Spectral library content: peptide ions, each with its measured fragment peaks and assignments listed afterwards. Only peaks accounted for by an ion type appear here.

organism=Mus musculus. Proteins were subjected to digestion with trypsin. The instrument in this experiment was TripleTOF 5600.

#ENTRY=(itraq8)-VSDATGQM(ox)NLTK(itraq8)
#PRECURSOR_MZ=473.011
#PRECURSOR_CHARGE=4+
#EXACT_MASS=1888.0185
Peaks
404.277=1.000 [b1],
606.336=0.974 [b3],
552.363=0.849 [y2],
451.317=0.803 [y1],
305.212=0.548 [intact tag],
677.378=0.194 [b4],
817.432=0.154 [b6-H2O],
779.486=0.106 [y4],
376.280=0.102 [a1],
945.494=0.102 [b7-H2O],
534.362=0.083 [y2-H2O],
963.492=0.080 [b7]
Confidence: 99%

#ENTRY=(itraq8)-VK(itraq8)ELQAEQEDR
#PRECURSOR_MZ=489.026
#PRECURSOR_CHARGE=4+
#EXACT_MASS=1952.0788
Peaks
305.212=1.000 [intact tag],
175.117=0.900 [y1],
404.276=0.779 [b1],
483.313=0.695 [b3 2+],
747.330=0.680 [y6],
418.792=0.518 [b2 2+],
547.255=0.478 [y4],
858.366=0.469 [y7-NH3],
875.379=0.352 [y7],
290.151=0.264 [y2],
530.220=0.258 [y4-NH3],
539.862=0.258 [b4 2+]
Confidence: 99%

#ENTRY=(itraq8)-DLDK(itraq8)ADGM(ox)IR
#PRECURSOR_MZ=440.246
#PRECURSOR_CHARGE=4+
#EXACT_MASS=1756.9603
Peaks
420.232=1.000 [b1],
428.259=0.400 [y4-CH4SO],
614.324=0.233 [y6-CH4SO],
533.326=0.201 [b2],
175.120=0.186 [y1],
607.287=0.174 [y5],
305.211=0.159 [intact tag],
158.091=0.112 [y1-NH3],
648.342=0.112 [b3],
288.200=0.108 [y2],
271.177=0.108 [y2-NH3],
1080.648=0.079 [b4]
Confidence: 99%

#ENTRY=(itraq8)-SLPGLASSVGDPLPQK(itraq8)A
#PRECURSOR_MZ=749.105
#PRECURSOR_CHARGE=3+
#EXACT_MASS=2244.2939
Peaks
747.461=1.000 [y4],
505.328=0.731 [b2],
659.393=0.593 [b4],
374.237=0.507 [y4 2+],
392.244=0.356 [b1],
957.591=0.328 [y6],
522.360=0.286 [y2],
487.313=0.251 [b2-H2O],
843.519=0.249 [b6],
772.480=0.198 [b5],
912.540=0.172 [b7-H2O],
860.556=0.172 [y5],
633.392=0.152 [y3-NH3],
1270.694=0.140 [b11-H2O],
226.120=0.137 [internal PQ],
744.494=0.137 [a5],
1173.679=0.130 [b10],
930.546=0.118 [b7],
155.082=0.118 [internal PG],
1017.607=0.098 [b8],
1288.719=0.098 [b11]
Confidence: 99%

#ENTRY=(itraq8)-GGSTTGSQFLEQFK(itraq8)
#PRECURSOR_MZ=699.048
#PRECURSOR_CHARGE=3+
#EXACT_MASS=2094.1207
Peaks
451.318=1.000 [y1],
980.501=0.852 [b8],
598.389=0.544 [y2],
855.484=0.260 [y4],
305.211=0.241 [intact tag],
419.252=0.239 [b2],
607.338=0.210 [b4],
506.281=0.199 [b3],
589.316=0.184 [b4-H2O],
834.432=0.162 [b7-H2O],
852.427=0.151 [b7],
765.393=0.147 [b6],
362.239=0.129 [b1],
690.361=0.128 [b5-H2O],
747.402=0.103 [b6-H2O],
962.483=0.098 [b8-H2O],
708.377=0.096 [b5],
488.282=0.096 [b3-H2O]
Confidence: 99%